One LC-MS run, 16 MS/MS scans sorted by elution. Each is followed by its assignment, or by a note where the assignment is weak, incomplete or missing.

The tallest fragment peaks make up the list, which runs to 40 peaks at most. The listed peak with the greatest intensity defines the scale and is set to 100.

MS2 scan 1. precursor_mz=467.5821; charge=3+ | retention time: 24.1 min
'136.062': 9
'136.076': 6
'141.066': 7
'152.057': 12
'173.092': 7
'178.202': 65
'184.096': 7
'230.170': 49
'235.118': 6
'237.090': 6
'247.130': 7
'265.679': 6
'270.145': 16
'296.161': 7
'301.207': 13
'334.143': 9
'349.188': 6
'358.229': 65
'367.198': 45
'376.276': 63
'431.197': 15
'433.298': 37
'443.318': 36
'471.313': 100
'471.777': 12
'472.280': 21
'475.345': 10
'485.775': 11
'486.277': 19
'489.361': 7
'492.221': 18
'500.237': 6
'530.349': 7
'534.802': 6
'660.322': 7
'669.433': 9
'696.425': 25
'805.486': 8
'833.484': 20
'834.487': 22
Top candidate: (tmt)-AGIPQHHPPM(ox)A
Match confidence: 98%
Fragment assignments:
mz,ion
237.090,y2
334.143,y3
431.197,y4
301.207,b1
358.229,b2
471.313,b3
696.425,b5
833.484,b6
485.775,b7^2+
173.092,y2-CH4SO
270.145,y3-CH4SO
367.198,y4-CH4SO
443.318,a3
805.486,a6
500.237,internal PQHH
230.170,tag ion

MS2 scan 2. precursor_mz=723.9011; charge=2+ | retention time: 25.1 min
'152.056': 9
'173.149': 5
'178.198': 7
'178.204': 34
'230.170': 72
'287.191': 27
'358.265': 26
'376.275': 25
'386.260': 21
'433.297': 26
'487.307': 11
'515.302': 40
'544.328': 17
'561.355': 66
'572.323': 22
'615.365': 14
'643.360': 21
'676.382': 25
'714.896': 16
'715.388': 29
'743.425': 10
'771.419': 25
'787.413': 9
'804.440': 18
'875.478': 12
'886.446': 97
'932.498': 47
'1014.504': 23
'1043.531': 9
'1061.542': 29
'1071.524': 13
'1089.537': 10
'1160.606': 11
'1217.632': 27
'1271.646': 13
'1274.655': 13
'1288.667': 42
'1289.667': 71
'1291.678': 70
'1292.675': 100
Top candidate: (tmt)-GVEGAQN(deam)QGK(tmt)
Match confidence: 99%
Fragment assignments:
mz,ion
376.275,y1
433.297,y2
561.355,y3
676.382,y4
804.440,y5
875.478,y6
932.498,y7
1061.542,y8
1160.606,y9
287.191,b1
386.260,b2
515.302,b3
572.323,b4
643.360,b5
771.419,b6
886.446,b7
1014.504,b8
1071.524,b9
544.328,y3-NH3
787.413,y5-NH3
1043.531,y8-H2O
358.265,a2
487.307,a3
615.365,a5
743.425,a6
714.896,p-H2O^2+
715.388,p-NH3^2+
230.170,tag ion

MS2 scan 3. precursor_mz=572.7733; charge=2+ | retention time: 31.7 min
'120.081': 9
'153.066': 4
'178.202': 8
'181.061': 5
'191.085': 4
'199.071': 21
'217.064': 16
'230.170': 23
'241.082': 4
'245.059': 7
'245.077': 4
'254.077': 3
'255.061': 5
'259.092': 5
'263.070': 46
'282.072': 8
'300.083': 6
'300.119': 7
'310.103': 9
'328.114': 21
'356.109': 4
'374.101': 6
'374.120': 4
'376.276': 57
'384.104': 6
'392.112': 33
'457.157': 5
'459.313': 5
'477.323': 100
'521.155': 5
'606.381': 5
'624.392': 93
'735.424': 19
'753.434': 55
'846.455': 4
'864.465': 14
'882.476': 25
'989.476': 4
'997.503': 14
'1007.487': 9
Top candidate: M(ox)DEEFTK(tmt)
Match confidence: 99%
Fragment assignments:
mz,ion
376.276,y1
477.323,y2
624.392,y3
753.434,y4
882.476,y5
997.503,y6
263.070,b2
392.112,b3
521.155,b4
459.313,y2-H2O
606.381,y3-H2O
735.424,y4-H2O
864.465,y5-H2O
199.071,b2-CH4SO
245.059,b2-H2O
328.114,b3-CH4SO
374.101,b3-H2O
457.157,b4-CH4SO
241.082,internal EE-H2O
245.077,internal DE
259.092,internal EE
356.109,internal DEE-H2O
374.120,internal DEE
120.081,imm. F
230.170,tag ion

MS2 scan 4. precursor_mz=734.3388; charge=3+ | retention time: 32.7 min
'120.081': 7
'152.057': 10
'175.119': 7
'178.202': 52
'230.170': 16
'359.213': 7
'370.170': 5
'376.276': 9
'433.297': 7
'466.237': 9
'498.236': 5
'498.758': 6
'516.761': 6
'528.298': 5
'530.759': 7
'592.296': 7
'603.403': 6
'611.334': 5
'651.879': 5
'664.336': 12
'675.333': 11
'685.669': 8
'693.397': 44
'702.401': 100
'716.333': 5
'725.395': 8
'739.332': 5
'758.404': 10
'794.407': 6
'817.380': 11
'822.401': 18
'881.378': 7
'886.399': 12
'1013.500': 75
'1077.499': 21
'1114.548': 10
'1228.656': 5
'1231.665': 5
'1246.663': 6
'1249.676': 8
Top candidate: (tmt)-SM(diox)QMFHTPVTSAM(ox)QGDR
Match confidence: 20%
Not ruled out: (tmt)-SMQM(diox)FHTPVTSAM(ox)QGDR, 15%
Fragment assignments (first sequence):
mz,ion
175.119,y1
881.378,y8
1077.499,y10
739.332,b4
886.399,b5
716.333,y7-CH4SO
817.380,y8-CH4SO
1013.500,y10-CH4SO
1114.548,y11-CH4SO
120.081,imm. F
230.170,tag ion

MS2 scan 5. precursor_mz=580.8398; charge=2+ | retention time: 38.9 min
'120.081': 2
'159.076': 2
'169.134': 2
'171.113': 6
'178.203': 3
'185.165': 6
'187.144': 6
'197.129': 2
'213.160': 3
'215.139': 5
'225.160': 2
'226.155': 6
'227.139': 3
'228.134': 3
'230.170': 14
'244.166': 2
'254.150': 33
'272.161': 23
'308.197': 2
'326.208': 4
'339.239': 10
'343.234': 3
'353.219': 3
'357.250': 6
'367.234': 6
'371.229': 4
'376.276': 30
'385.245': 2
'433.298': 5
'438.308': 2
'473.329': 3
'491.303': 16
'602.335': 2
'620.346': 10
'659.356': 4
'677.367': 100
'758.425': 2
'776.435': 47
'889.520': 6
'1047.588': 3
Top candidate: IGTLVGEDK(tmt)
Match confidence: 99%
Fragment assignments:
mz,ion
376.276,y1
491.303,y2
620.346,y3
677.367,y4
776.435,y5
889.520,y6
1047.588,y8
171.113,b2
272.161,b3
385.245,b4
602.335,y3-H2O
659.356,y4-H2O
758.425,y5-H2O
254.150,b3-H2O
367.234,b4-H2O
244.166,a3
357.250,a4
159.076,internal GT
185.165,internal LV-CO
187.144,internal TL-CO
197.129,internal TL-H2O
213.160,internal LV
215.139,internal TL
371.229,internal GTLV
230.170,tag ion

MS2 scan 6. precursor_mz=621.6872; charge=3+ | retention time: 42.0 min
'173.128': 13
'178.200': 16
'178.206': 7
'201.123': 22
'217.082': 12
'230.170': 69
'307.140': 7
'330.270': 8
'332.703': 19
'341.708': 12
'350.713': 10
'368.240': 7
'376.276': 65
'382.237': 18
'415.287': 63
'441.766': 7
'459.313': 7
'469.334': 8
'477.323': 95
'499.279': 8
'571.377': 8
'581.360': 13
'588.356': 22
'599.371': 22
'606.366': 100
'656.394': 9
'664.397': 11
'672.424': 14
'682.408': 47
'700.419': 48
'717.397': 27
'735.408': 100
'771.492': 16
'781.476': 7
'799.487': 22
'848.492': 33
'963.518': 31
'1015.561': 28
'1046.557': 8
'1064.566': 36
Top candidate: K(tmt)GPSTVTDLEETK(tmt)
Match confidence: 95%
Fragment assignments:
mz,ion
376.276,y1
477.323,y2
606.366,y3
735.408,y4
848.492,y5
963.518,y6
1064.566,y7
415.287,b2
599.371,b4
700.419,b5
350.713,b5^2+
799.487,b6
1015.561,b8
459.313,y2-H2O
588.356,y3-H2O
717.397,y4-H2O
1046.557,y7-H2O
581.360,b4-H2O
682.408,b5-H2O
341.708,b5-H2O^2+
781.476,b6-H2O
441.766,b7-H2O^2+
499.279,b8-H2O^2+
330.270,a1
571.377,a4
672.424,a5
771.492,a6
173.128,internal TV-CO
201.123,internal TV
217.082,internal TD
230.170,tag ion

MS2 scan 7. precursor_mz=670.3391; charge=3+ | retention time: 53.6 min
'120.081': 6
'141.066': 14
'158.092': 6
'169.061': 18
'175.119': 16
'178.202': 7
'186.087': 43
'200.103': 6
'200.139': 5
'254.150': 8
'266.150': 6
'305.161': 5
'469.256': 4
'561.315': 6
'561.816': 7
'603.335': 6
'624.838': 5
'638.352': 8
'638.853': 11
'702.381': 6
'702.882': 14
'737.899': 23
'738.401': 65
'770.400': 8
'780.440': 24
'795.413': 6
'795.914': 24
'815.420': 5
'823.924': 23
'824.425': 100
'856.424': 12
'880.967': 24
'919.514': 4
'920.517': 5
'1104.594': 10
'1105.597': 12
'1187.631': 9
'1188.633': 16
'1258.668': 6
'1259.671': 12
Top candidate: ANIGDAQAM(ox)GQRPITFFR
Match confidence: 90%
Fragment assignments:
mz,ion
175.119,y1
469.256,y3
780.440,y6
561.315,y9^2+
186.087,b2
305.161,y2-NH3
919.514,y7-NH3
1104.594,y9-NH3
169.061,b2-NH3
158.092,a2
120.081,imm. F
561.816,y9^2+ 13C
920.517,y7-NH3 13C
1105.597,y9-NH3 13C

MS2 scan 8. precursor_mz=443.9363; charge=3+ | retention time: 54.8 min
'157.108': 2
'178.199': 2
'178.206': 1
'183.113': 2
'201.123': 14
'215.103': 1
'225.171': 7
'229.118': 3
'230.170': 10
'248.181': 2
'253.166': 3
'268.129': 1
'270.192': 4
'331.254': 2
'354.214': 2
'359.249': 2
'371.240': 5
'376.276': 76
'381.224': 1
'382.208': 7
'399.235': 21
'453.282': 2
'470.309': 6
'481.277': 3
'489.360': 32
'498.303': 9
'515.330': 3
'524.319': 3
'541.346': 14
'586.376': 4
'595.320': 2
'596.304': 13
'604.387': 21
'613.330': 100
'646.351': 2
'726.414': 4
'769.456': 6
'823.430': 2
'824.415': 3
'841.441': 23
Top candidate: RLEVDIDIK(tmt)
Match confidence: 99%
Fragment assignments:
mz,ion
376.276,y1
489.360,y2
604.387,y3
270.192,b2
399.235,b3
498.303,b4
613.330,b5
726.414,b6
841.441,b7
359.249,y1-NH3
586.376,y3-H2O
253.166,b2-NH3
381.224,b3-H2O
382.208,b3-NH3
481.277,b4-NH3
595.320,b5-H2O
596.304,b5-NH3
823.430,b7-H2O
824.415,b7-NH3
371.240,a3
470.309,a4
201.123,internal EV-CO
215.103,internal VD
229.118,internal EV
230.170,tag ion

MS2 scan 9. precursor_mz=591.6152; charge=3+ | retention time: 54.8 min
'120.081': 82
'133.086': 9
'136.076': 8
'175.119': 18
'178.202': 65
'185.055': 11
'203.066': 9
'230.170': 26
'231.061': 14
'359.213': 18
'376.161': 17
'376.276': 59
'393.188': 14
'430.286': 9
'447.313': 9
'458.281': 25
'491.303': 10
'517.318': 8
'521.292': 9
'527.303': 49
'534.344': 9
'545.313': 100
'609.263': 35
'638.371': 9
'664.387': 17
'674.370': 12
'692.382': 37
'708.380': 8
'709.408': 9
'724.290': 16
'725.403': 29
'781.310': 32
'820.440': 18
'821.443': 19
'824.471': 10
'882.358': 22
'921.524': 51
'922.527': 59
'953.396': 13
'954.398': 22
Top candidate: (tmt)-EVSFQATGDSEW(diox)R
Match confidence: 90%
Fragment assignments:
mz,ion
175.119,y1
393.188,y2
609.263,y4
724.290,y5
781.310,y6
882.358,y7
953.396,y8
359.213,b1
458.281,b2
545.313,b3
692.382,b4
820.440,b5
376.161,y2-NH3
527.303,b3-H2O
674.370,b4-H2O
430.286,a2
517.318,a3
664.387,a4
185.055,internal DS-H2O
203.066,internal DS
120.081,imm. F
230.170,tag ion

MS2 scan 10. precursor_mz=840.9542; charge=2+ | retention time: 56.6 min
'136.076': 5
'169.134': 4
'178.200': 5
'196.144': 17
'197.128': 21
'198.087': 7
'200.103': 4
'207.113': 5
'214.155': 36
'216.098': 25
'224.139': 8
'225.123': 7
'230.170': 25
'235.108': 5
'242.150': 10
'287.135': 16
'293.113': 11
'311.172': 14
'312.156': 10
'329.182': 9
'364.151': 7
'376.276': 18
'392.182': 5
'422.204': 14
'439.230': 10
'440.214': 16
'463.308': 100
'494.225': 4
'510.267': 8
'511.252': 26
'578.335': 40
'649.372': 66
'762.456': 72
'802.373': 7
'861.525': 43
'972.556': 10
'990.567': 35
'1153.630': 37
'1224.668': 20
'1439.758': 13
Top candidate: QISQAYEVLADSK(tmt)
Match confidence: 99%
Fragment assignments:
mz,ion
376.276,y1
463.308,y2
578.335,y3
649.372,y4
762.456,y5
861.525,y6
990.567,y7
1153.630,y8
1224.668,y9
1439.758,y11
242.150,b2
329.182,b3
972.556,y7-H2O
224.139,b2-H2O
225.123,b2-NH3
311.172,b3-H2O
312.156,b3-NH3
439.230,b4-H2O
440.214,b4-NH3
510.267,b5-H2O
511.252,b5-NH3
802.373,b7-H2O
214.155,a2
198.087,internal SQ-H2O
200.103,internal QA
207.113,internal AY-CO
216.098,internal SQ
235.108,internal AY
287.135,internal SQA
293.113,internal YE
364.151,internal AYE
392.182,internal YEV
136.076,imm. Y
230.170,tag ion

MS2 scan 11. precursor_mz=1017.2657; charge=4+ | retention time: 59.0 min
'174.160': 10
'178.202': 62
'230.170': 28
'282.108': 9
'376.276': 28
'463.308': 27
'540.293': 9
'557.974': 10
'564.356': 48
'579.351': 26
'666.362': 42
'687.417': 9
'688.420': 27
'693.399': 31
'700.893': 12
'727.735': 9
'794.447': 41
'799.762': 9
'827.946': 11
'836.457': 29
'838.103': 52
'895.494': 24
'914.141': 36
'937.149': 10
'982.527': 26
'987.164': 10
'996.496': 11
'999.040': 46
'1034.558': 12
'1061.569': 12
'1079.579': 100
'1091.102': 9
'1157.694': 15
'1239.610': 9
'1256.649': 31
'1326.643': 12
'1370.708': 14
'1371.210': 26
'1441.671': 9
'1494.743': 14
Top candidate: (tmt)-KTEK(tmt)PDQDRDPIDALSEDLDSC(cam)PSTTETSK(tmt)
Match confidence: 55%
Not ruled out: K(tmt)TEK(tmt)PDQDRDPIDALSEDLDSC(cam)PSTTETSK(tmt), 45%
Fragment assignments (first sequence):
mz,ion
376.276,y1
463.308,y2
564.356,y3
693.399,y4
794.447,y5
895.494,y6
982.527,y7
1079.579,y8
540.293,y8^2+
1239.610,y9
1326.643,y10
1441.671,y11
1157.694,b6
579.351,b6^2+
700.893,b8^2+
836.457,b10^2+
557.974,b10^3+
999.040,b13^2+
666.362,b13^3+
1034.558,b14^2+
1091.102,b15^2+
727.735,b15^3+
799.762,b17^3+
1256.649,b18^2+
838.103,b18^3+
1370.708,b20^2+
914.141,b20^3+
996.496,b22^3+
1061.569,y8-H2O
827.946,b10-NH3^2+
230.170,tag ion
1371.210,b20^2+ 13C

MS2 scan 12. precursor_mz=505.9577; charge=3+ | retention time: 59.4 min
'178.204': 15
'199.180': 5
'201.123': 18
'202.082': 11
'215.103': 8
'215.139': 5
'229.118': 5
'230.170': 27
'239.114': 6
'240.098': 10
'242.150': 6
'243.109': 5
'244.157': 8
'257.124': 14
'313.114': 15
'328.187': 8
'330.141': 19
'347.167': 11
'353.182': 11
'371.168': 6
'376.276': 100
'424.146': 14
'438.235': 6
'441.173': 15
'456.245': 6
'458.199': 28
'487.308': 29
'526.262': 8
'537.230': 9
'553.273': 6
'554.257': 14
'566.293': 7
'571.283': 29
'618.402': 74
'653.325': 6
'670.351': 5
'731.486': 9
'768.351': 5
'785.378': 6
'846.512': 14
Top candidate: SNQQLVDIIEK(tmt)
Match confidence: 99%
Fragment assignments:
mz,ion
376.276,y1
618.402,y3
731.486,y4
846.512,y5
202.082,b2
330.141,b3
458.199,b4
571.283,b5
670.351,b6
785.378,b7
487.308,y2-H2O
244.157,y2-H2O^2+
313.114,b3-NH3
441.173,b4-NH3
553.273,b5-H2O
554.257,b5-NH3
653.325,b6-NH3
768.351,b7-NH3
201.123,internal DI-CO
215.103,internal VD
229.118,internal DI
242.150,internal QL
243.109,internal NQ
257.124,internal QQ
328.187,internal LVD
371.168,internal NQQ
456.245,internal QLVD
230.170,tag ion

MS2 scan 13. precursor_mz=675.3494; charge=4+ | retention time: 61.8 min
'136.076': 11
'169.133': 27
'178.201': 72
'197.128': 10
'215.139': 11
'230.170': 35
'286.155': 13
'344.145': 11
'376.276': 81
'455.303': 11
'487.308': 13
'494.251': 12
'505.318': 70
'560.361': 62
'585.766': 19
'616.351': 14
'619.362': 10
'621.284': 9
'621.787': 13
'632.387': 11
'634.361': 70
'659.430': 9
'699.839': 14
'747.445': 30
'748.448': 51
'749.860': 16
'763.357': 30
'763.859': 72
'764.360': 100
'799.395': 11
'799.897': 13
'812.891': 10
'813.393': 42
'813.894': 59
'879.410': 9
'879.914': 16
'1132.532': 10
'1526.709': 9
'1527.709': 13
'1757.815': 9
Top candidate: VWAHYEERPVEEVMPVLEEK(tmt)
Match confidence: 90%
Fragment assignments:
mz,ion
376.276,y1
505.318,y2
634.361,y3
747.445,y4
286.155,b2
494.251,b4
763.357,b12^2+
812.891,b13^2+
487.308,y2-H2O
616.351,y3-H2O
136.076,imm. Y
230.170,tag ion

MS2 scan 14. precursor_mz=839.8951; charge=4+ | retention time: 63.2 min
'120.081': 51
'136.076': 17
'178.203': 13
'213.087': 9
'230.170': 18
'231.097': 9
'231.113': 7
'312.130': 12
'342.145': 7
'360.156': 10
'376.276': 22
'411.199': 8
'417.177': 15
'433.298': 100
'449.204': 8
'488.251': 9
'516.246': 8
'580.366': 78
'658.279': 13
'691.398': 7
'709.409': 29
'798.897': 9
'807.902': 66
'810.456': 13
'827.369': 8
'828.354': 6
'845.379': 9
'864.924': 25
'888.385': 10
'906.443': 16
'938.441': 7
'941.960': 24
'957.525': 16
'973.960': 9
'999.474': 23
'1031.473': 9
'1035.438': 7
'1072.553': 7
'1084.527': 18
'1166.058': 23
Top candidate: ETFGVNNTVYGIDAM(ox)NPSSRDDFTEFGK(tmt)
Match confidence: 90%
Fragment assignments:
mz,ion
376.276,y1
433.298,y2
580.366,y3
709.409,y4
810.456,y5
957.525,y6
1072.553,y7
807.902,y12^2+
864.924,y13^2+
938.441,y14^2+
973.960,y15^2+
1031.473,y16^2+
231.097,b2
691.398,y4-H2O
798.897,y12-H2O^2+
906.443,y14-CH4SO^2+
941.960,y15-CH4SO^2+
999.474,y16-CH4SO^2+
213.087,b2-H2O
360.156,b3-H2O
417.177,b4-H2O
516.246,b5-H2O
845.379,b8-H2O
449.204,internal YGID
658.279,internal PSSRDD
120.081,imm. F
136.076,imm. Y
230.170,tag ion

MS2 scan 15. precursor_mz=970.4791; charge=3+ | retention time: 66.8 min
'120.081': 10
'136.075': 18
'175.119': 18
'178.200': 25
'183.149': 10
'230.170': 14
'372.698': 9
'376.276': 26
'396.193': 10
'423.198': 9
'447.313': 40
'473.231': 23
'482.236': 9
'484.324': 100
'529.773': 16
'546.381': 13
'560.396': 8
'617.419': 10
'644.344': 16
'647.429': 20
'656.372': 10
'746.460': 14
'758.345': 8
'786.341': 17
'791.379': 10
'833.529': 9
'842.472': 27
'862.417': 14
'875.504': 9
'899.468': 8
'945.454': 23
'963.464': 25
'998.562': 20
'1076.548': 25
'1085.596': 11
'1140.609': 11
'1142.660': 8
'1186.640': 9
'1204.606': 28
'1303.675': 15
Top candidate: IDPFGGDPFK(tmt)GSDPFASDC(cam)FFK(tmt)
Match confidence: 60%
Fragment assignments:
mz,ion
376.276,y1
945.454,y5
473.231,b4
1303.675,b10
120.081,imm. F
230.170,tag ion

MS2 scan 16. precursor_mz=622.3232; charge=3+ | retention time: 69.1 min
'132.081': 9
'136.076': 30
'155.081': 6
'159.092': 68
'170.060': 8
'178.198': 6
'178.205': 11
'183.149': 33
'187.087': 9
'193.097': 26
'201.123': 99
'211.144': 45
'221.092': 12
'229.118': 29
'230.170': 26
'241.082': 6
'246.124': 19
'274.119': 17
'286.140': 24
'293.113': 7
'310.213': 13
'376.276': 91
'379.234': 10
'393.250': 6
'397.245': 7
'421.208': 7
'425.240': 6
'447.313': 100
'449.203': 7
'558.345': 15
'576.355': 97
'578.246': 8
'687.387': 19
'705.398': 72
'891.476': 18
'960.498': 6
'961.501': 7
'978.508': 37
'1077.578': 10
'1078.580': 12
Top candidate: DLGYEPLVSWEEAK(tmt)
Match confidence: 99%
Fragment assignments:
mz,ion
376.276,y1
447.313,y2
576.355,y3
705.398,y4
891.476,y5
978.508,y6
1077.578,y7
229.118,b2
286.140,b3
449.203,b4
578.246,b5
558.345,y3-H2O
687.387,y4-H2O
960.498,y6-H2O
201.123,a2
421.208,a4
183.149,internal PL-CO
193.097,internal GY-CO
211.144,internal PL
221.092,internal GY
246.124,internal SW-CO
274.119,internal SW
293.113,internal YE
310.213,internal PLV
397.245,internal PLVS
136.076,imm. Y
159.092,imm. W
230.170,tag ion
961.501,y6-H2O 13C
1078.580,y7 13C

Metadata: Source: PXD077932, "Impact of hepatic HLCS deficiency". The biological material was derived from Mus musculus. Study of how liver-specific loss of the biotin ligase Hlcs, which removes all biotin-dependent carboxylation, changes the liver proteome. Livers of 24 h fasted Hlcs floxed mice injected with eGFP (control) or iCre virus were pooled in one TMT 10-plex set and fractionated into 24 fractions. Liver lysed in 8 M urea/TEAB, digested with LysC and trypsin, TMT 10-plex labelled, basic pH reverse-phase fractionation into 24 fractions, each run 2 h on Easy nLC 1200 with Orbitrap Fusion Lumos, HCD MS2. Sample details: run type: fraction series; material: liver; genotype: Hlcs floxed; time: 24 h fasted; tmt mix: eGFP-injected control and iCre-injected Hlcs liver knockout; fraction: 19. Proteins were cut into peptides with trypsin. Instrument and fragmentation method: Orbitrap Fusion Lumos, HCD.